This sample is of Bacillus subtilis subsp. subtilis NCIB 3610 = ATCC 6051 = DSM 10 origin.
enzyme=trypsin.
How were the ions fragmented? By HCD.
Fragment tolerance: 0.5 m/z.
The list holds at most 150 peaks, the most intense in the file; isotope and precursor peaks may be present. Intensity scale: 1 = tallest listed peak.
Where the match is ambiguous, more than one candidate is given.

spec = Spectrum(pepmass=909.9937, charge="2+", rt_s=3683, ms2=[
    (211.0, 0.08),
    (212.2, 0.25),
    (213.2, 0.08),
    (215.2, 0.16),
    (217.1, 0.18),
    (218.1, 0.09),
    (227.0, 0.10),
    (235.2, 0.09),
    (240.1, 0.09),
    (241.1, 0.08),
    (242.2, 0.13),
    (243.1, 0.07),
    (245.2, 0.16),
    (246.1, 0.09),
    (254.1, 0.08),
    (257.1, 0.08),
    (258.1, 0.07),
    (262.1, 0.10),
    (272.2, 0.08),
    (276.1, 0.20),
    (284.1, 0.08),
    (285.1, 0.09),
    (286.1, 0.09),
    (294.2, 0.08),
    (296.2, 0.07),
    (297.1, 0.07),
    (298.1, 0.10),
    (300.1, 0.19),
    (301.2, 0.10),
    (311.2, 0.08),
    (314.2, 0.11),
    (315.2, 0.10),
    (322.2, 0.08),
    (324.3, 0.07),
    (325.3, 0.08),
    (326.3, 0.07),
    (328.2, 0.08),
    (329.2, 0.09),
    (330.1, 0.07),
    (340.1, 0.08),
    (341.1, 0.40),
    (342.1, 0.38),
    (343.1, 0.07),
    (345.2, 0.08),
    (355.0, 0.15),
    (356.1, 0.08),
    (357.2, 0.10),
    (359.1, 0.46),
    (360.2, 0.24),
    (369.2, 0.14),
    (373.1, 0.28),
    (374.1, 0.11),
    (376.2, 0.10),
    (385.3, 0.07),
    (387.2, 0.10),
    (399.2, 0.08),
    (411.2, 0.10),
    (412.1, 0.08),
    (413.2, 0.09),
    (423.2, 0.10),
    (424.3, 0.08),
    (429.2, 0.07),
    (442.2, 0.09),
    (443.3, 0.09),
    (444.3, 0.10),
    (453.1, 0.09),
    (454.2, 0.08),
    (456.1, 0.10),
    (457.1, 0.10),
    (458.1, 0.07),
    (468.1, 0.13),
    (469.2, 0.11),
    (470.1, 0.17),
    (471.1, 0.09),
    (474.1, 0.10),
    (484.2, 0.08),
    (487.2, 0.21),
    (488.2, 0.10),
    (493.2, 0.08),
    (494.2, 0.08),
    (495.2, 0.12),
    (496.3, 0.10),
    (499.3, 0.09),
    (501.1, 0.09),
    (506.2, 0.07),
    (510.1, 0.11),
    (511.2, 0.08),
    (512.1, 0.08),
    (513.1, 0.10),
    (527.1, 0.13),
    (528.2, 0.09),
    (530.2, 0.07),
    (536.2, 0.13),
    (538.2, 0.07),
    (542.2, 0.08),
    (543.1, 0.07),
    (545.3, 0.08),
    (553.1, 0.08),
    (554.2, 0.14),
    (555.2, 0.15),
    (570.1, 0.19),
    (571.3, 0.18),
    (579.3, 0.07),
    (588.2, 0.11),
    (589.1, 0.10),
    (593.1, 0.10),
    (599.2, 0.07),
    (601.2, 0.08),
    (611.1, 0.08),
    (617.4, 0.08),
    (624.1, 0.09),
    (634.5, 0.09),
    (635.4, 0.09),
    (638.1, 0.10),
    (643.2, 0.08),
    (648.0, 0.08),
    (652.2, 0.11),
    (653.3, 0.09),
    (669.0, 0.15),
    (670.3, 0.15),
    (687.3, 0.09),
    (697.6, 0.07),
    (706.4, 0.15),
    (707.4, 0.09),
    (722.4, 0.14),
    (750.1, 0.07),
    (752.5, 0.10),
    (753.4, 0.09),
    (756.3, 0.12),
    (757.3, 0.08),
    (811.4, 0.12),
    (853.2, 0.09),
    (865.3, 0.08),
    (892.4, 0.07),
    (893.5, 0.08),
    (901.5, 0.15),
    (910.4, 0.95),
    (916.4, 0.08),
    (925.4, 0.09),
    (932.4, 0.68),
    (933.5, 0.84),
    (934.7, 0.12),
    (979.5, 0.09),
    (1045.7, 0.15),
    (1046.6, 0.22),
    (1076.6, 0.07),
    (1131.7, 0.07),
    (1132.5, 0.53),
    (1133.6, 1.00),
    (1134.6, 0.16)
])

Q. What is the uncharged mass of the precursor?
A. Evaluating 2 × (m/z − 1.00728) gives 1817.973 Da.

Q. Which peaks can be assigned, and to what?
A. b2 = 212.2, y2 = 322.2, b3-H2O = 341.1, b3 = 359.1, y3 = 423.2, b4-NH3 = 470.1, b4 = 487.2, y4 = 536.2, b5-H2O = 570.1, b5 = 588.2, y5-H2O = 617.4, b6-NH3 = 670.3, b6 = 687.3, y6 = 706.4, y6 isotope = 707.4, b7-H2O = 756.3, y8 = 932.4, y9 = 1045.7, y10 = 1132.5

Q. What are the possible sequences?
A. NPFQTVSLPEAVLTFR - confident

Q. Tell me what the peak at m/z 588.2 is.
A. The ion at m/z 588.2 is b5, corresponding to the first 5 residues (NPFQT), charge 1+.